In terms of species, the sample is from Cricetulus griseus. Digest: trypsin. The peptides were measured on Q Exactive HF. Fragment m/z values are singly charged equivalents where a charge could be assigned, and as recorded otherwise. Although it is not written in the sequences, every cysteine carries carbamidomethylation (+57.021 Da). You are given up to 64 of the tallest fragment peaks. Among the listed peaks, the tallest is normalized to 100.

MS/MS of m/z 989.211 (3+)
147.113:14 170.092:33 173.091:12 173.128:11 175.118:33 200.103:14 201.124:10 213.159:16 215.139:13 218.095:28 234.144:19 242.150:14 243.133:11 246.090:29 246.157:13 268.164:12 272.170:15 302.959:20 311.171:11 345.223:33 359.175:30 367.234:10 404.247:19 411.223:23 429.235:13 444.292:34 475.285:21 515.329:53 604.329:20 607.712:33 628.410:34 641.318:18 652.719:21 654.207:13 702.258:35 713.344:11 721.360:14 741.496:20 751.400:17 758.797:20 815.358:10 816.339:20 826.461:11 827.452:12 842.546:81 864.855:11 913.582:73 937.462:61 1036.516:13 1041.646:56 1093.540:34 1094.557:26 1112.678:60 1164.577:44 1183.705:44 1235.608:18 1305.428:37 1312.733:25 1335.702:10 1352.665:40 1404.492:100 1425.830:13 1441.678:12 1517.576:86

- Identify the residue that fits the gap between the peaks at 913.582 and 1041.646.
  The separation is 128.064, consistent with glutamine (Q) at residue mass 128.059.

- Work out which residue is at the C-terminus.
  The residue is arginine (R).

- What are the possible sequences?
  LDLSLQGVGDAETAAVLEAAQATLLAVVAR [0.99]

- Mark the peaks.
  175.118 = y1, 201.124 = a2, 242.150 = AAV internal, 246.157 = y2, 345.223 = y3, 411.223 = b4-H2O, 429.235 = b4, 444.292 = y4, 515.329 = y5, 628.410 = y6, 741.496 = y7, 826.461 = b8, 842.546 = y8, 913.582 = y9, 1041.646 = y10, 1112.678 = y11, 1183.705 = y12, 1312.733 = y13, 1352.665 = b14-H2O, 1425.830 = y14